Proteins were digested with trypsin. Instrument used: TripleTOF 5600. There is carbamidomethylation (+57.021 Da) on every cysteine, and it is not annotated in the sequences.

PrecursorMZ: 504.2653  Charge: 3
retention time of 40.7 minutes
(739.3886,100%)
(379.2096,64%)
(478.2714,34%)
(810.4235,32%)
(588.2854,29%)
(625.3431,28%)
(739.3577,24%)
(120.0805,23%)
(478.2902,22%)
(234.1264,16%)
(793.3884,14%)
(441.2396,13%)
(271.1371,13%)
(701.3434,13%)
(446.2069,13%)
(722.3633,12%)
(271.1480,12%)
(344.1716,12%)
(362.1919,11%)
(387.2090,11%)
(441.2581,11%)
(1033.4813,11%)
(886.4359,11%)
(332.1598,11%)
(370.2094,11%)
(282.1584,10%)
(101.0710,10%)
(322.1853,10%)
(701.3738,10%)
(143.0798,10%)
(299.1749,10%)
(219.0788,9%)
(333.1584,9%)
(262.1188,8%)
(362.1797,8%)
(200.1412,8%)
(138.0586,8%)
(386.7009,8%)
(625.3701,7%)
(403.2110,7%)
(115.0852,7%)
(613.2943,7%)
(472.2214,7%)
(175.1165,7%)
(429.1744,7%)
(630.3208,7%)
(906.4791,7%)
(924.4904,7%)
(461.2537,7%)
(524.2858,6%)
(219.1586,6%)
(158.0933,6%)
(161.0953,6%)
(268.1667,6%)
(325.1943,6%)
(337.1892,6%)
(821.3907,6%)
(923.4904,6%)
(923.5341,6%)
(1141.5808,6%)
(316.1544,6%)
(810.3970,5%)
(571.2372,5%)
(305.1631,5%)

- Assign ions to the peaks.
  101.0710 [Q immonium], 115.0852 [a2], 120.0805 [F immonium], 143.0798 [b2], 158.0933 [y1-NH3], 175.1165 [y1], 219.0788 [internal AM(+15.99)], 262.1188 [internal NF], 271.1371 [b3], 305.1631 [y2-NH3], 322.1853 [y2], 332.1598 [internal AM(+15.99)I], 362.1797 [y3-NH3], 370.2094 [b4], 379.2096 [y3], 441.2396 [b5], 446.2069 [internal QVAM(+15.99)], 461.2537 [y4-NH3], 478.2714 [y4], 588.2854 [b6], 625.3431 [y5], 701.3738 [b7], 722.3633 [y6-NH3], 739.3886 [y6], 793.3884 [y7-NH3], 810.4235 [y7], 886.4359 [b9], 906.4791 [y8-NH3], 1141.5808 [y10]

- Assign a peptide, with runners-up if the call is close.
  AAQVAM(+15.99)IANFVGFR
Conf.: 99%
Could also be: none

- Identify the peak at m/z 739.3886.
  The peak at m/z 739.3886 comes from y6, that is, the last 6 residues (NFVGFR), charge 1+.

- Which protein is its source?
  Angiotensinogen (Agt, P11859), residues 94 to 107.

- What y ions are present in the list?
  y1, y2, y3, y4, y5, y6, y7 and y10.

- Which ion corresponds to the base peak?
  At m/z 739.3886: y6, corresponding to the last 6 residues (NFVGFR), charge 1+.